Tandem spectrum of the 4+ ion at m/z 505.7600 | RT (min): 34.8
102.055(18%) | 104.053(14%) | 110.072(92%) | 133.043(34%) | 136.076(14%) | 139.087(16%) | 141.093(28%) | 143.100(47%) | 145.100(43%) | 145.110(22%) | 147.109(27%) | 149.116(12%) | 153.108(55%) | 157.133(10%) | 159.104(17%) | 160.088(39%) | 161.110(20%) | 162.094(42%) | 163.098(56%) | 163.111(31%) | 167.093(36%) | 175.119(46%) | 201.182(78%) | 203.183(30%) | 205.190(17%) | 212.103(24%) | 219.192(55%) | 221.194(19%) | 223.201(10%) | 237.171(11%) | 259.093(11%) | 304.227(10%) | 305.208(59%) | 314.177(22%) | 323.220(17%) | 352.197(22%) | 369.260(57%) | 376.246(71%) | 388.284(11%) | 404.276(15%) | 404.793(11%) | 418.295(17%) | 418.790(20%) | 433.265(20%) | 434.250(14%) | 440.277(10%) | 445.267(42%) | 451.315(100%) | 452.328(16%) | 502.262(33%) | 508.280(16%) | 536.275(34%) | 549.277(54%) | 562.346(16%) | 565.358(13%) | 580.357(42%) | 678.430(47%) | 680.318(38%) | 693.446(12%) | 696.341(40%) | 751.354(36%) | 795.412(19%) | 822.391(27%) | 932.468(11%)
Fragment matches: 175.119 = y1 +R | 502.262 = y4 +PTE | 696.341 = y6 +GH | 795.412 = y7 +V | 932.468 = y8 +H | 376.246 = b1 +[iTRAQ8plex]-A | 536.275 = b2 +C[Carbamidomethyl] | 508.280 = a2 | 102.055 = E immonium | 110.072 = H immonium | 133.043 = C(cam) immonium
Peptide call: [iTRAQ8plex]-AC[Carbamidomethyl]LPNLDHVGHPTER, 99%
Mods: an iTRAQ 8-plex tag on the N-terminus and carbamidomethylation on C2; Formula: C79[13C]7H138N27[15N]O26S; Intensity explained: 21%; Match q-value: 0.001; Precursor neutral mass: 2019.011 Da; Residues whose order the peaks leave open: L3-D7, G10-H11, P12-E14

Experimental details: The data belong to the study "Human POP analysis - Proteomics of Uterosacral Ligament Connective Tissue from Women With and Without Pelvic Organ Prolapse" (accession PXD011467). The sample originates from Homo sapiens. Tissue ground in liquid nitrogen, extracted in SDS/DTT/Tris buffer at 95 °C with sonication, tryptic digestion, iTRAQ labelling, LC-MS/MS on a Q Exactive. The sample: material: uterosacral ligament connective tissue. Protease used: trypsin. The experiment used Q Exactive as its mass spectrometer.